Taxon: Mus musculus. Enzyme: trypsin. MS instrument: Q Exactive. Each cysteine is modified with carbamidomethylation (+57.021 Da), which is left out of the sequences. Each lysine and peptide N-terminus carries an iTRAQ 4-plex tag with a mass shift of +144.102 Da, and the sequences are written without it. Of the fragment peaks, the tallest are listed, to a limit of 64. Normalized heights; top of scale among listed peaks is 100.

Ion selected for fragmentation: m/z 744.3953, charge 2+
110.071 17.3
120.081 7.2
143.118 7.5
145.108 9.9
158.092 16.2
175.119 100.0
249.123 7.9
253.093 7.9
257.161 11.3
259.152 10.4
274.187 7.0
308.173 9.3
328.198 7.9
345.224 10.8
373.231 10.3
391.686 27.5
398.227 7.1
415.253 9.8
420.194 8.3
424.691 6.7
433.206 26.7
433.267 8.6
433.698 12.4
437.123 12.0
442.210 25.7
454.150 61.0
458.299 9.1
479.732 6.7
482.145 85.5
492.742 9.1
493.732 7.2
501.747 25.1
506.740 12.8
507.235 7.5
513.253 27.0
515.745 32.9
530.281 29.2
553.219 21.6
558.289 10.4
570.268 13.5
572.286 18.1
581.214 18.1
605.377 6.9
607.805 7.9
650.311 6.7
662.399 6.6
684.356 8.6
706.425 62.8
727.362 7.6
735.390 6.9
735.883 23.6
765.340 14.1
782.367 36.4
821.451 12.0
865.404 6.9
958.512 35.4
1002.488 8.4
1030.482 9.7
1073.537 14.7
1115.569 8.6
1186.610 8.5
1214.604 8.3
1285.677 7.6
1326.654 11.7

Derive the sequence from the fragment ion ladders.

Precursor: m/z 744.3953; charge: 2+; neutral mass: 1486.776 Da.

Reading from the C-terminal end, the y series starts at water plus a proton (19.018):
y1 175.119: +156.101 = R
y2 274.187: +99.068 = V
y3 345.224: +71.037 = A
y5 605.377: +260.153 = possibly F + L/I
y6 706.425: +101.048 = T
y7 821.451: +115.026 = D
y8 958.512: +137.061 = H
y9 1073.537: +115.025 = D
Difference between MH+ and the last y ion: 414.25 = possibly N + R, after taking off the terminal +144.10

In the b series, reading runs from the N-terminus and begins at a proton (1.007):
b1 259.152: +258.145 = N with the terminal +144.10
b2 415.253: +156.101 = R
b3 530.281: +115.028 = D
b5 782.367: +252.086 = possibly D + H
b7 1030.482: +248.115 = possibly F + T
b9 1214.604: +184.122 = possibly A + L/I
Difference between MH+ less water and the last b ion: 255.17 = possibly R + V

From b 1030.482, y 605.377 and the neutral mass: 147.07 = F
From b 1030.482, y 345.224 and the neutral mass: 113.08 = L/I

The spectrum matches NRDHDTFLAVR, whose calculated mass is 1486.776 Da. These steps cannot tell L from I.

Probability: 0.99
Fragment matches: 110.071 is immonium H | 120.081 is immonium F | 145.108 is whole tag | 158.092 is y1-NH3 | 175.119 is y1 | 249.123 is int. TF | 253.093 is int. DH | 257.161 is y2-NH3 | 259.152 is b1 | 274.187 is y2 | 328.198 is y3-NH3 | 345.224 is y3 | 391.686 is b5 2+ | 398.227 is b2-NH3 | 415.253 is b2 | 433.206 is b6-H2O 2+ | 433.698 is b6-NH3 2+ | 442.210 is b6 2+ | 506.740 is b7-H2O 2+ | 507.235 is b7-NH3 2+ | 513.253 is b3-NH3 | 515.745 is b7 2+ | 530.281 is b3 | 572.286 is b8 2+ | 605.377 is y5 | 607.805 is b9 2+ | 650.311 is b4-NH3 | 706.425 is y6 | 735.390 is prec-H2O 2+ | 735.883 is prec-NH3 2+ | 765.340 is b5-NH3 | 782.367 is b5 | 821.451 is y7 | 865.404 is b6-H2O | 958.512 is y8 | 1002.488 is a7 | 1030.482 is b7 | 1073.537 is y9 | 1186.610 is a9 | 1214.604 is b9